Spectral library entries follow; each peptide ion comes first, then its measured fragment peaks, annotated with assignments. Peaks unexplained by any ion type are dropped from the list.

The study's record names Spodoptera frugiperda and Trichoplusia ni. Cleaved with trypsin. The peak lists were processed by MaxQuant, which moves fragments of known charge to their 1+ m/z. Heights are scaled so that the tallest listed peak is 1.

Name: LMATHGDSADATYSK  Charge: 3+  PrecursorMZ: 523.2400
x=110.071 y=0.69 (imm H)
x=129.102 y=1.00 (y1-H2O)
x=130.086 y=0.17 (y1-NH3)
x=136.075 y=0.53 (imm Y)
x=147.113 y=0.25 (y1)
x=159.076 y=0.04 (int SA)
x=167.093 y=0.05 (int HG-CO)
x=175.090 y=0.06 (int MA-CO)
x=195.088 y=0.14 (int HG)
x=199.108 y=0.04 (y3++)
x=203.084 y=0.06 (int MA)
x=211.120 y=0.04 (int TH-CO)
x=216.134 y=0.15 (y2-H2O)
x=217.136 y=0.56 (a2)
x=234.144 y=0.51 (y2)
x=239.113 y=0.13 (int TH)
x=245.131 y=0.07 (b2)
x=292.140 y=0.06 (int ATH-H2O)
x=310.114 y=0.08 (int HGD)
x=310.151 y=0.09 (int ATH)
x=397.207 y=0.26 (y3)
x=441.194 y=0.04 (int MATH)
x=498.257 y=0.14 (y4)
x=569.297 y=0.14 (y5)
x=842.388 y=0.09 (y8)
x=996.423 y=0.05 (y10-H2O)
x=1014.434 y=0.35 (y10)
x=1133.482 y=0.09 (y11-H2O)
x=1151.494 y=0.47 (y11)
x=1252.537 y=0.07 (y12)
x=1323.581 y=0.06 (y13)
x=1454.618 y=0.06 (y14)
Probability correct: 99%